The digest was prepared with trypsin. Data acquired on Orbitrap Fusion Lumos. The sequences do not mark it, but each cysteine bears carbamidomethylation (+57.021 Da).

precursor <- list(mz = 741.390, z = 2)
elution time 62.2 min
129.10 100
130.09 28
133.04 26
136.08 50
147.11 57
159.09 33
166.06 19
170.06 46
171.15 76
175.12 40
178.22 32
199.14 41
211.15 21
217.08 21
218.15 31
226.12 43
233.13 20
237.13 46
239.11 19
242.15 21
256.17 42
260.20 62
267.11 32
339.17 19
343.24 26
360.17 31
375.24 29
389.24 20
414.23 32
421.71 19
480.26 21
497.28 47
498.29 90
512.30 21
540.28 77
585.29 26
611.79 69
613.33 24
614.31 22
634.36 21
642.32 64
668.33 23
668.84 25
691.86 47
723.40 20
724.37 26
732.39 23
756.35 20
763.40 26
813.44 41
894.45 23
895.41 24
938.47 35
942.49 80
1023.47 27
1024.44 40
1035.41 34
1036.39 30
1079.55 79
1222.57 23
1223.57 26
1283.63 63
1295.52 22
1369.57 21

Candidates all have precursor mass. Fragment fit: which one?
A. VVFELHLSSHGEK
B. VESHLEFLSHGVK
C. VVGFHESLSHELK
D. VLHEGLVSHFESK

VVGFHESLSHELK, listed as C. b and y ions matched to peaks: 7 for A, 4 for B, 15 for C and 3 for D.

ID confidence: high
Identified fragments: 147.11: y1; 260.20: y2; 389.24: y3; 613.33: y5; 813.44: y7; 942.49: y8; 1079.55: y9; 540.28: y9^2; 1283.63: y11; 642.32: y11^2; 691.86: y12^2; 199.14: b2; 256.17: b3; 611.79: b11^2; 668.33: b12^2; 129.10: y1-H2O; 130.09: y1-NH3; 938.47: b9-H2O; 171.15: a2; 732.39: parent-H2O^2; 217.08: ES internal; 239.11: HE-CO internal; 267.11: HE internal